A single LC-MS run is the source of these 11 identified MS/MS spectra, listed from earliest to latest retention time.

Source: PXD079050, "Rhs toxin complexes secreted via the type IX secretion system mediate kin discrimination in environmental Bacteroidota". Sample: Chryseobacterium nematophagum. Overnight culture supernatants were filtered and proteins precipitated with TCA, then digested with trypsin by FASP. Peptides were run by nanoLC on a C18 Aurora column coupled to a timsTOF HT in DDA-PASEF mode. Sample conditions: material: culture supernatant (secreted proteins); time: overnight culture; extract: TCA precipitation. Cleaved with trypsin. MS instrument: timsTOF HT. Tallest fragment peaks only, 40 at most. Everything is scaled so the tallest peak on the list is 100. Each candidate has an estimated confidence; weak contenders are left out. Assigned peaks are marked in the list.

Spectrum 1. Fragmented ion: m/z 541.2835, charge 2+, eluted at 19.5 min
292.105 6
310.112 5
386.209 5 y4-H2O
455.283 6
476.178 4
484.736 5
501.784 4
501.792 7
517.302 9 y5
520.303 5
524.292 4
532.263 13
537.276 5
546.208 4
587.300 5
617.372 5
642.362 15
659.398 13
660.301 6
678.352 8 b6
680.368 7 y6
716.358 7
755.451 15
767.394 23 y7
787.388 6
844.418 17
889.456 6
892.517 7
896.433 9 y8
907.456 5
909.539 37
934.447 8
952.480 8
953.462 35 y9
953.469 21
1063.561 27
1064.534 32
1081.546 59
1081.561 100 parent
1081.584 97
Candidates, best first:
1) KGESYLEGAK (0.90)
Theoretical neutral mass: 1080.5451 Da; Matched intensity: 30%; Measured neutral mass: 1080.552 Da

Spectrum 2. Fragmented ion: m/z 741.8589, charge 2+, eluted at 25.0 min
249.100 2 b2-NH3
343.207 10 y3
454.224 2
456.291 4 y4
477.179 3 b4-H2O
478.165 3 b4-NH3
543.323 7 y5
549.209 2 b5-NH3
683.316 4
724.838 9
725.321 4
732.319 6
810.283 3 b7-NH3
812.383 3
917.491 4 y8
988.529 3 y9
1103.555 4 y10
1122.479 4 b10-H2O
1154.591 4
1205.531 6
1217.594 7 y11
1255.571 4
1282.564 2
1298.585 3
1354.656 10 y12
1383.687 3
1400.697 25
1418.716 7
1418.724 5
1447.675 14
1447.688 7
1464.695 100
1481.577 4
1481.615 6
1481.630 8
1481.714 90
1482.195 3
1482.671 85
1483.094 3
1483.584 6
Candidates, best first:
1) QHNDANM(ox)ISIPAR (0.90)
Theoretical neutral mass: 1481.7045 Da; Matched intensity: 14%; Measured neutral mass: 1481.703 Da

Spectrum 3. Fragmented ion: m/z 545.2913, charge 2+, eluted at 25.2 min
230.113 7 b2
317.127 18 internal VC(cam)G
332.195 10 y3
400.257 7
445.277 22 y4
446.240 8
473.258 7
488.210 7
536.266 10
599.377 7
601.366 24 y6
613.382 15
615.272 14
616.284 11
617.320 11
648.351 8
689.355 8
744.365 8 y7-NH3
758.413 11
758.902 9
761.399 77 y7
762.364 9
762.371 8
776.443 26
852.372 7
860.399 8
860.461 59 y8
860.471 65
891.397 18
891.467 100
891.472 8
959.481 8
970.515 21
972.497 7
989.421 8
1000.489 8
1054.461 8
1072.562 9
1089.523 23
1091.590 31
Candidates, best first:
1) TQVC(cam)GVLANK (0.99)
Theoretical neutral mass: 1088.5648 Da; Matched intensity: 31%; Measured neutral mass: 1088.568 Da

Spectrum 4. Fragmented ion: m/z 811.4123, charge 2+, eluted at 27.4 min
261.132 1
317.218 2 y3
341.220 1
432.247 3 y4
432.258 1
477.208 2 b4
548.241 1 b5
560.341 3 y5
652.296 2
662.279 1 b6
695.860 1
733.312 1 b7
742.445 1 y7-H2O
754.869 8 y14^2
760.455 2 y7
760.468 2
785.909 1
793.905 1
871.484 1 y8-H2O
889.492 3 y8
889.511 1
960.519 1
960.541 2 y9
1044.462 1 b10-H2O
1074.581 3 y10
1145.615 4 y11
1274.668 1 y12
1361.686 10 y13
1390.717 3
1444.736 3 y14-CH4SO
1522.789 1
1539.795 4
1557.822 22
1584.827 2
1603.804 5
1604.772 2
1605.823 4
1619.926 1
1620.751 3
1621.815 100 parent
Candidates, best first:
1) IM(ox)SEANAESIKDLGK (0.99)
Theoretical neutral mass: 1620.8029 Da; Matched intensity: 71%; Measured neutral mass: 1620.810 Da

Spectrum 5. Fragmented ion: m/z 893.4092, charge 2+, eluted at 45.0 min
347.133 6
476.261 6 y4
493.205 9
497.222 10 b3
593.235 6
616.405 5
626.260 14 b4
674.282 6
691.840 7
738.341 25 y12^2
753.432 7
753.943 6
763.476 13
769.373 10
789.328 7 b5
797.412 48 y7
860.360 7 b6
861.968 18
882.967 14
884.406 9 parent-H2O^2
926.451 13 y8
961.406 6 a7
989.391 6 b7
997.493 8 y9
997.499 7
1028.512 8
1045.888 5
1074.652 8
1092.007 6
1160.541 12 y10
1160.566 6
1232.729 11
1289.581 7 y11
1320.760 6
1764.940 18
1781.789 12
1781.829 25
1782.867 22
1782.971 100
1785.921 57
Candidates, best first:
1) YFWEYAEPHSMLGR (0.99)
Theoretical neutral mass: 1784.7981 Da; Matched intensity: 31%; Measured neutral mass: 1784.804 Da

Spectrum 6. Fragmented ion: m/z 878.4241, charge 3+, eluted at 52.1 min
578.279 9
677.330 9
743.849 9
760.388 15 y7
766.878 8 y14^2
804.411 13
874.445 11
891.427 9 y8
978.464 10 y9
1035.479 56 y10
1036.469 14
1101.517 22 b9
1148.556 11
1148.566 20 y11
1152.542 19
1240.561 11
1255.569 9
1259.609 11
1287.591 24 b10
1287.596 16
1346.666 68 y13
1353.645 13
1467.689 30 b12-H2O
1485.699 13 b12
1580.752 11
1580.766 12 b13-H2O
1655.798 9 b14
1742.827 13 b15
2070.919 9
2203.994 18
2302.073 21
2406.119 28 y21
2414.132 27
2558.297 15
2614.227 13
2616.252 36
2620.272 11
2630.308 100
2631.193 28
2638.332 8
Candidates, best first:
1) NLFTNHPYNWPTIGSMEDLNAAK (0.90)
Theoretical neutral mass: 2632.2380 Da; Matched intensity: 43%; Measured neutral mass: 2632.250 Da

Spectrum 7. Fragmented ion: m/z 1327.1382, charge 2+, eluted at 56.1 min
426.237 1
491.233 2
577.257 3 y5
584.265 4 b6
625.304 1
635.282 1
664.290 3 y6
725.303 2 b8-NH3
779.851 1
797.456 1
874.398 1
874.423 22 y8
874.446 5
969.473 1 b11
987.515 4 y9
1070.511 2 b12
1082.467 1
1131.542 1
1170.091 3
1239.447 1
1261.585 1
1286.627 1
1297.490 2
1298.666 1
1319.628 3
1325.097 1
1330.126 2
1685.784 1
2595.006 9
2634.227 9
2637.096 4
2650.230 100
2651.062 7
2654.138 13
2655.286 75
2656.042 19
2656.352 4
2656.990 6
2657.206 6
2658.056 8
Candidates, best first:
1) DSNGPISAGGITAGASYFIPLSSEGER (0.90)
Theoretical neutral mass: 2652.2667 Da; Matched intensity: 12%; Measured neutral mass: 2652.262 Da

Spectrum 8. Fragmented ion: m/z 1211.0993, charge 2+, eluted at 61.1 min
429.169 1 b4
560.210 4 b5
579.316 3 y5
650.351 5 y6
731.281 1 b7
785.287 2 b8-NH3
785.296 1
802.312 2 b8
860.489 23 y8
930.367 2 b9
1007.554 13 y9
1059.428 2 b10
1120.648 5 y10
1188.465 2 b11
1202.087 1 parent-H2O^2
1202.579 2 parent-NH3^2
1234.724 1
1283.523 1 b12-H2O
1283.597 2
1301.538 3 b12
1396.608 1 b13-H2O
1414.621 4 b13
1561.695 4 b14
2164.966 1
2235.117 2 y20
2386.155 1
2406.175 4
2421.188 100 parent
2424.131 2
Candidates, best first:
1) ADNQMNGAQEEIIFPIAFDGIK (0.99)
Theoretical neutral mass: 2420.1682 Da; Matched intensity: 94%; Measured neutral mass: 2420.184 Da

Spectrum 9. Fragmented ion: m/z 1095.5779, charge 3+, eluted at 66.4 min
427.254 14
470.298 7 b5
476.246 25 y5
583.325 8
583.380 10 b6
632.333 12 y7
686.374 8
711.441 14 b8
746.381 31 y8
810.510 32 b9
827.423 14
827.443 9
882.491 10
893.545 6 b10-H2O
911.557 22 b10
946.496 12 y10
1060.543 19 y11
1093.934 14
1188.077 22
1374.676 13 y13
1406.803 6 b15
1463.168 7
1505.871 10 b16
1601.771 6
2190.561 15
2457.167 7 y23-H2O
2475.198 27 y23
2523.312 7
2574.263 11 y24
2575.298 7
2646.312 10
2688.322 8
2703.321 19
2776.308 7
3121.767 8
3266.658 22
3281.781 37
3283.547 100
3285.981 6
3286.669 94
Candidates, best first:
1) VVITGLGAVTPLGNNVEEFWQNSINGVSGANK (0.90)
Theoretical neutral mass: 3283.6837 Da; Matched intensity: 37%; Measured neutral mass: 3283.712 Da

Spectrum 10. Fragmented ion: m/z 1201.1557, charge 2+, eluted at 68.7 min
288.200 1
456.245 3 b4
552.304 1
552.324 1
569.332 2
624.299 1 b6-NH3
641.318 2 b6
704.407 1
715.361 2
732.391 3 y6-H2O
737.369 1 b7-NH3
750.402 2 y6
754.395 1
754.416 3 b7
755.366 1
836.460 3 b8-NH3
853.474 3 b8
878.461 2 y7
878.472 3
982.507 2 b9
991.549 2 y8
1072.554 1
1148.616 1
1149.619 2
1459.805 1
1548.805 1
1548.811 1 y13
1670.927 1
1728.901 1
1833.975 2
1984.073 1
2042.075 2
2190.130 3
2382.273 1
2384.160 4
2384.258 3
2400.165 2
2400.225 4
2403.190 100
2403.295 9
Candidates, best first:
1) IVNEGQIVESDILIQDDIIFK (0.90)
Theoretical neutral mass: 2400.2788 Da; Matched intensity: 15%; Measured neutral mass: 2400.297 Da

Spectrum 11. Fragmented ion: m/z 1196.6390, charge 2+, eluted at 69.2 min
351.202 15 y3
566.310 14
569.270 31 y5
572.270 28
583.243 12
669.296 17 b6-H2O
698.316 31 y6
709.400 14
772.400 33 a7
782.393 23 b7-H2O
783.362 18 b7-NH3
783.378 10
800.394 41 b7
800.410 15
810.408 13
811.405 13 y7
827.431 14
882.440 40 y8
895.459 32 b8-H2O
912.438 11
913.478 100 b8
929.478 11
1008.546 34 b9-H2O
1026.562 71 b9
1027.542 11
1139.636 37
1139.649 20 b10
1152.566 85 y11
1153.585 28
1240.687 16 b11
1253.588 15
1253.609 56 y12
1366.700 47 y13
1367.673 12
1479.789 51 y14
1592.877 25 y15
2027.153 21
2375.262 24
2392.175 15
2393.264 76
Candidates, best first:
1) NISWADLLILTGNVALESMGFK (0.90)
Theoretical neutral mass: 2391.2508 Da; Matched intensity: 68%; Measured neutral mass: 2391.263 Da